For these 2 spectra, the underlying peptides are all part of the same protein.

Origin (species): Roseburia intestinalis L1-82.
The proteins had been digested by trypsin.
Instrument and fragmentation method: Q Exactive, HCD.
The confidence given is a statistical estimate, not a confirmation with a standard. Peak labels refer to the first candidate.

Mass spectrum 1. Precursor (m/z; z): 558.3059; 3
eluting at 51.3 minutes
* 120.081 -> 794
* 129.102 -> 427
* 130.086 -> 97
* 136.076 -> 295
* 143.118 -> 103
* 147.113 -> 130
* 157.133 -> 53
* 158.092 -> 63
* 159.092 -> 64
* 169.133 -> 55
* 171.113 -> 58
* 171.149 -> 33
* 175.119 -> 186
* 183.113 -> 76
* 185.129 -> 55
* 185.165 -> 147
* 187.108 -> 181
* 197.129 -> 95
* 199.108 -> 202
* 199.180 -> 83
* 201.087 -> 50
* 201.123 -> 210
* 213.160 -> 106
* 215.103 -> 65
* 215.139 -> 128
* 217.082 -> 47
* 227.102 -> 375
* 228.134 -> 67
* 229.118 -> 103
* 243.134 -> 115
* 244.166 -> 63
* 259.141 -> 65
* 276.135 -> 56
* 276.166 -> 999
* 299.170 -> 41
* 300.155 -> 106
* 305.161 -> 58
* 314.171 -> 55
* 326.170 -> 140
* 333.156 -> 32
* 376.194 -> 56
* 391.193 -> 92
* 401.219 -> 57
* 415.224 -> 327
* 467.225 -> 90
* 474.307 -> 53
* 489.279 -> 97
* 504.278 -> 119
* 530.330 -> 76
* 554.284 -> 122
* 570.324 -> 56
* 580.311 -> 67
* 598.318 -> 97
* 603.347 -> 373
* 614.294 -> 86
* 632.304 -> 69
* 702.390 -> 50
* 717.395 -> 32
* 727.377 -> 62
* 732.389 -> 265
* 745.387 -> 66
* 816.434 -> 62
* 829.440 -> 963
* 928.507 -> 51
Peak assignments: {"120.081": "imm(F)", "143.118": "GI-CO internal", "158.092": "y1-NH3", "169.133": "VP-CO internal", "171.113": "GI internal", "175.119": "y1", "185.165": "VL-CO internal", "197.129": "VP internal", "199.108": "PE-CO internal", "201.123": "EV-CO internal", "213.160": "VL internal", "215.139": "a2", "217.082": "DT internal", "227.102": "PE internal", "228.134": "GIG internal", "229.118": "EV internal", "243.134": "b2", "259.141": "y2-NH3", "276.135": "AGF internal", "276.166": "y2", "299.170": "GIGA internal", "300.155": "b3", "326.170": "VPE internal", "333.156": "GAGF internal", "391.193": "y3", "401.219": "GFVP internal", "415.224": "y7++", "504.278": "y4", "554.284": "PEVLD internal", "570.324": "a7", "580.311": "b7-H2O", "598.318": "b7", "603.347": "y5", "717.395": "a8", "727.377": "b8-H2O", "732.389": "y6", "745.387": "b8", "829.440": "y7", "928.507": "y8"}
Assignment: IQ(deam)GIGAGFVPEVLDTR, probability 0.98

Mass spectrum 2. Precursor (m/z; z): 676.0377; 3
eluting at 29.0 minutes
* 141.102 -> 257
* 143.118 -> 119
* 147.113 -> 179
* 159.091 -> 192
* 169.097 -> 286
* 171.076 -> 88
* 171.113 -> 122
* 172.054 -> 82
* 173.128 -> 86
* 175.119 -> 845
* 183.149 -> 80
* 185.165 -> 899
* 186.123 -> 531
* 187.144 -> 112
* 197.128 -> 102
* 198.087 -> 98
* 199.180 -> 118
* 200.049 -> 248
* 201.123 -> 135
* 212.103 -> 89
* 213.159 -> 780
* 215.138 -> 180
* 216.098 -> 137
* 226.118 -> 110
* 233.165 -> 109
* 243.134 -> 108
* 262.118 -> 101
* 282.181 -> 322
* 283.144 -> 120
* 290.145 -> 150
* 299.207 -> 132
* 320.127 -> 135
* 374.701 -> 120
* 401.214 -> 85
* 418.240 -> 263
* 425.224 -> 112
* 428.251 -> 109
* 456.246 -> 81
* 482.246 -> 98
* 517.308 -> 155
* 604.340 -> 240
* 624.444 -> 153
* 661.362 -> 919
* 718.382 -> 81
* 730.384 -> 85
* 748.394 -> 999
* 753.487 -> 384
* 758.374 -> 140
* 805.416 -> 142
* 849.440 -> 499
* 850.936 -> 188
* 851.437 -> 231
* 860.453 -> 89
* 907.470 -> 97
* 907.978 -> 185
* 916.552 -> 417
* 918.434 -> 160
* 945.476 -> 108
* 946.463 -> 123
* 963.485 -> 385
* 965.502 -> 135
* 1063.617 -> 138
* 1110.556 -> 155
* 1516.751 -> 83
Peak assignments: {"175.119": "y1", "185.165": "a2", "198.087": "NT-H2O internal", "213.159": "b2", "215.138": "LE-CO internal", "216.098": "NT internal", "243.134": "LE internal", "262.118": "FN internal", "290.145": "y2", "299.207": "IK(cam) internal", "374.701": "y7++", "401.214": "y3-NH3", "418.240": "y3", "425.224": "y8++", "428.251": "K(cam)LE internal", "482.246": "y9++", "517.308": "y4", "604.340": "y5", "624.444": "b5", "661.362": "y6", "730.384": "y7-H2O", "748.394": "y7", "753.487": "b6", "758.374": "y13++", "849.440": "y8", "850.936": "y14++", "851.437": "y14++ isotope", "907.470": "y15++", "907.978": "y15++ isotope", "916.552": "b7", "945.476": "y9-H2O", "946.463": "y9-NH3", "963.485": "y9", "1063.617": "b8", "1110.556": "y10"}
Assignment: VLIK(cam)LEYFNTSGSVKDR, probability 0.90

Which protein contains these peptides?
cysteine synthase (cysK, C7GAZ8).

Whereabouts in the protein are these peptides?
VLIKLEYFNTSGSVKDR (33-49), IQGIGAGFVPEVLDTR (223-238).

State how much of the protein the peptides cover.
33 of 310 residues covered (11%).